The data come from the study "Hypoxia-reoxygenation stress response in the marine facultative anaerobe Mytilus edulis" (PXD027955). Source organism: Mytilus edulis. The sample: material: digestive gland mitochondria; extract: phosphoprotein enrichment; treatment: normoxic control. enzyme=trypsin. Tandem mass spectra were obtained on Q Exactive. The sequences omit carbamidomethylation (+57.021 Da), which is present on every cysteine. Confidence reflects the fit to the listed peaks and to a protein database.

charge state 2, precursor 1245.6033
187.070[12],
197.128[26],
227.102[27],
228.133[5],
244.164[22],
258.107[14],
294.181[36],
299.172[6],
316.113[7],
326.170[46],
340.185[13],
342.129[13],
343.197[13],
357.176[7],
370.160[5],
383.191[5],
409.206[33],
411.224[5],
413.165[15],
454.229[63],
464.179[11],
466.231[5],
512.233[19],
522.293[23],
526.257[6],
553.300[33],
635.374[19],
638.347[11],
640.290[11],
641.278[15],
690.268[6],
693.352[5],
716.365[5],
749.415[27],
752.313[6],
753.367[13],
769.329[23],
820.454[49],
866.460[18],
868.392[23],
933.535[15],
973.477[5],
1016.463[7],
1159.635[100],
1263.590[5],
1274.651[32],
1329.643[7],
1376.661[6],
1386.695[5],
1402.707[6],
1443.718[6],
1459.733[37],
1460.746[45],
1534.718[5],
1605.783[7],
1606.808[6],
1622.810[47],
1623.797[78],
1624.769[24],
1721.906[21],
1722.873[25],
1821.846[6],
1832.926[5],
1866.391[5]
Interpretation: ADEPVEQVYGQDPEIANLLDFK
Certainty: confident, 99%
Modified residues: none | Elemental formula: C111H168N26O39 | Theoretical neutral mass: 2489.1962 Da | Mass error: -1.7 ppm | Explained intensity: 71% | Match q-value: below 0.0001 | Neutral mass: 2489.192 Da | Stretches of unproven order: A1-D2, P13-E14, F21-K22
Fragment ions: 187.070 [b2] | 197.128 [internal PV] | 227.102 [internal EP] | 228.133 [internal QV] | 258.107 [internal EQ] | 294.181 [y2] | 299.172 [internal IAN] | 316.113 [b3] | 326.170 [internal EPV] | 340.185 [internal PEI] | 342.129 [internal DEP] | 357.176 [internal VEQ] | 409.206 [y3] | 411.224 [internal PEIA] | 413.165 [b4] | 454.229 [internal PVEQ] | 464.179 [internal YGQD] | 512.233 [b5] | 522.293 [y4] | 635.374 [y5] | 638.347 [internal PEIANL] | 641.278 [b6] | 693.352 [y12-NH3++] | 749.415 [y6] | 752.313 [b7-NH3] | 769.329 [b7] | 820.454 [y7] | 868.392 [b8] | 933.535 [y8] | 1159.635 [y10] | 1274.651 [y11] | 1402.707 [y12] | 1459.733 [y13] | 1460.746 [y13 isotope] | 1605.783 [y14-NH3] | 1622.810 [y14] | 1832.926 [y16-NH3]